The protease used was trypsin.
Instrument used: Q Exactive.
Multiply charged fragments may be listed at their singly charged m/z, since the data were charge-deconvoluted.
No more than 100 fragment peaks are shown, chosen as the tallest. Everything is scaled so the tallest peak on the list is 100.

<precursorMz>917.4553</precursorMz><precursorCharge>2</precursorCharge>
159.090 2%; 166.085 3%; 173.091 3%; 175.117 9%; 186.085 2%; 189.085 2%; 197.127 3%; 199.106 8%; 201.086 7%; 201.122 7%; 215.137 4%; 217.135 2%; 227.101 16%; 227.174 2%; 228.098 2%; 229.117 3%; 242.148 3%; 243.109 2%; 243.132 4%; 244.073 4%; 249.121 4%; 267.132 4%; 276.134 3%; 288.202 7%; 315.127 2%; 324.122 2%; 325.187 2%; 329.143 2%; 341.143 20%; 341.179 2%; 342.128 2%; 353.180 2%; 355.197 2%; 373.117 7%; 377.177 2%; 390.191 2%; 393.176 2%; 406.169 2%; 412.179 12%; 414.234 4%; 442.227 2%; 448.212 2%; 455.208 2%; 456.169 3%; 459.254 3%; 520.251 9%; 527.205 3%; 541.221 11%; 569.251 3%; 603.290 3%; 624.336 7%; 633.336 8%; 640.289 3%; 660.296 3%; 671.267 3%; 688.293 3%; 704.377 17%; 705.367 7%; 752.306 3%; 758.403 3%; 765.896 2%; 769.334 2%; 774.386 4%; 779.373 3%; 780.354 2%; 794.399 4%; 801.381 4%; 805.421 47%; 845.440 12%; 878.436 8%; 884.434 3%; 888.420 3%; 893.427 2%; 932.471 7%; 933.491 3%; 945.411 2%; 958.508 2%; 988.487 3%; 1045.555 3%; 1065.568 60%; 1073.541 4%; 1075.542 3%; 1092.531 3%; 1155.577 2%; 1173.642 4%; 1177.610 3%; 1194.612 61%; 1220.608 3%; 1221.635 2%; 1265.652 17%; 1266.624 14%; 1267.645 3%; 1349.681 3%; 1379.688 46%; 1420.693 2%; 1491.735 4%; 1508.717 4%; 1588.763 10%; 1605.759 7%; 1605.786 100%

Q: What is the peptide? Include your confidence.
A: IDPENAEFLTALCELR [near certain]

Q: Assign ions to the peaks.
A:
1605.79 y14
1194.61 y10
1065.57 y9
805.42 y7
1379.69 y12
341.14 PEN internal
1265.65 y11
704.38 y6
227.10 PE internal
412.18 PENA internal
541.22 PENAE internal
1588.76 y14-NH3
520.25 y4
175.12 y1
633.34 y5
199.11 PE-CO internal
288.20 y2
201.09 AE internal
201.12 a2
215.14 LT internal
1508.72 y13
243.13 EL internal
794.40 y14-H2O++
197.13 LT-H2O internal
229.12 b2
173.09 TA internal
688.29 PENAEF internal
569.25 b5
752.31 b7-NH3
456.17 DPEN internal
640.29 b6
455.21 b4
769.33 b7
315.13 ENA internal
342.13 DPE internal
186.09 NA internal

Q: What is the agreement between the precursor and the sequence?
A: The deviation from the calculated m/z of 917.4562 is -1.0 ppm.